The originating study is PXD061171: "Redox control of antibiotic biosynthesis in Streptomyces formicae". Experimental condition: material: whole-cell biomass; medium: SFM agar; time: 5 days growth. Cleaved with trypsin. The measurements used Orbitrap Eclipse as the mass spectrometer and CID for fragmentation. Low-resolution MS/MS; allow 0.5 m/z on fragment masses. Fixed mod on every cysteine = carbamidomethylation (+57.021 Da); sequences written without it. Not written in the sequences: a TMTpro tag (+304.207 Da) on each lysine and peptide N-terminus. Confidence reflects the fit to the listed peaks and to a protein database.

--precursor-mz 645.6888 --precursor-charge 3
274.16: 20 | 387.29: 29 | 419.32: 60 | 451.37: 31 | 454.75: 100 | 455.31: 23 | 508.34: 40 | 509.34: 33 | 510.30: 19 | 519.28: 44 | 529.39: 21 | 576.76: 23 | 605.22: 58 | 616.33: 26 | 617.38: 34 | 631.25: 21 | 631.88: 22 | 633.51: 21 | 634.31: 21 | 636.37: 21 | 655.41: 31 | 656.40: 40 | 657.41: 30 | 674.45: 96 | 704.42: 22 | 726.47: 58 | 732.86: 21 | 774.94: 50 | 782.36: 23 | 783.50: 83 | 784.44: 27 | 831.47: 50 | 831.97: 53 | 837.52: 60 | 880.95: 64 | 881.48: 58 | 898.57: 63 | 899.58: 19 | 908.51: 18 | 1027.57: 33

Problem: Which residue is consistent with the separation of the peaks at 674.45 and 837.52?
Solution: Here the gap is 163.07, a match for tyrosine (Y) with its residue mass of 163.06.

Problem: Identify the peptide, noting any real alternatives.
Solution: LNAAYAEDGPELLVR [0.99]

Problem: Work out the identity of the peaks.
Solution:
274.16	y2
387.29	y3
519.28	b7 2+
576.76	b8 2+
605.22	b9 2+
631.25	y11 2+
656.40	b4-H2O
674.45	b4
726.47	y6
774.94	b12 2+
783.50	y7
784.44	y7 isotope
831.47	b13 2+
837.52	b5
880.95	b14 2+
898.57	y8
899.58	y8 isotope
908.51	b6
1027.57	y9

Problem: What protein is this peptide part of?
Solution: Cell envelope-associated transcriptional attenuator LytR-CpsA-Psr (KY5_3213, A0A291Q945), residues 259 to 273; the same sequence is also encoded elsewhere (other genes: 1).

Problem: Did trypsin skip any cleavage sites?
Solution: None present.

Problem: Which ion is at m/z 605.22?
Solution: Ion: b9 2+. m/z: 605.22. Corresponds to the first 9 residues (LNAAYAEDG), charge 2+.

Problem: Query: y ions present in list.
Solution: y2, y3, y6, y7, y8, y9 and y11.